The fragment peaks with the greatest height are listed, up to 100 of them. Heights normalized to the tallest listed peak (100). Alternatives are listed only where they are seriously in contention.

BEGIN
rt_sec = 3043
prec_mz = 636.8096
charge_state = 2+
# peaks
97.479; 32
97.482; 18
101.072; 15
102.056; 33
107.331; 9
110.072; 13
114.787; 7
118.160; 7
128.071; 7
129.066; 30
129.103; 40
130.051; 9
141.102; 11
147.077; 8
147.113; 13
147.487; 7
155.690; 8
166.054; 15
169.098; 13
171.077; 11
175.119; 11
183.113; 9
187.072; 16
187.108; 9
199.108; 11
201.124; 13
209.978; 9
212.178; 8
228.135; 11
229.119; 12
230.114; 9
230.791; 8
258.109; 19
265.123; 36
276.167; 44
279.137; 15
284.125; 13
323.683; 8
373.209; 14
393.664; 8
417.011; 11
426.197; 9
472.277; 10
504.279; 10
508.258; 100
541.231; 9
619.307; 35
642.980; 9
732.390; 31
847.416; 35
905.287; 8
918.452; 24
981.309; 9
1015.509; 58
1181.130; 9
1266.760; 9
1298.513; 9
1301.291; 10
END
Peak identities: y1 (175.12); y2 (276.17); y4 (504.28); y5 (619.31); y6 (732.39); y7 (847.42); y8 (918.45); y9 (1015.51); y9++ (508.26); b2 (129.07); b3 (258.11); b5 (426.20); b6 (541.23); a2 (101.07); a3 (230.11); internal PA-CO (141.10); internal PA (169.10); internal GE (187.07); internal DL-CO (201.12); internal DL (229.12); internal GEP (284.13); E immonium (102.06)
Top candidate: AGEPADLDIDTR (99%)
Modifications: none | Calculated mass: 1271.5994 Da | Explained intensity: 56% | Backbone bonds with an ion: 9 of 11 | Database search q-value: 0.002 | Observed mass: 1271.605 Da | Order taken from the database: A1-G2, I9-D10

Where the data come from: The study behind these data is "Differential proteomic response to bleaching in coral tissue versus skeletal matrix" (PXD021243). Sample details: organism: Montipora capitata; material: skeletal matrix; treatment: non-bleached. The digestion used trypsin. MS/MS on Q Exactive, fragmentation by HCD.